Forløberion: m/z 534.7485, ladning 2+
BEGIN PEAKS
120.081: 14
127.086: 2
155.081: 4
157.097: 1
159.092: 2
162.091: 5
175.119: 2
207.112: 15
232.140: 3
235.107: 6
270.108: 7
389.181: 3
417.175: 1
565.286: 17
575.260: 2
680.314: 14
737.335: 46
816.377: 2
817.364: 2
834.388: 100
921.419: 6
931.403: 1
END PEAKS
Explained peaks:
mz,ion
834.388,y(7)
737.335,y(6)
565.286,y(4)
207.112,a(2)
120.081,immonium F
680.314,y(5)
270.108,internal-PGD
921.419,y(8)
235.107,b(2)
155.081,internal-PG
232.140,y(2)
389.181,b(4)
816.377,y(7)-H2O
175.119,y(1)
817.364,y(7)-NH3
159.092,immonium W
127.086,internal-PG-CO
417.175,internal-PGDF
First choice: FSPGDFWGR (confidence 99%)
Elemental formula: C51H65N13O13; Calculated monoisotopic mass: 1067.4825 Da; Precursor error: -0.0 ppm; Cleavages seen: 7 of 8; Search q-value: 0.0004; Precursor neutral mass: 1067.482 Da; Order not shown by the fragments: F6-W7

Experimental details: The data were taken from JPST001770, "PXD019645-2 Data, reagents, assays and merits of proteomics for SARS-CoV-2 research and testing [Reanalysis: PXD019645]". Enzyme: trypsin. Run on Orbitrap Fusion Lumos.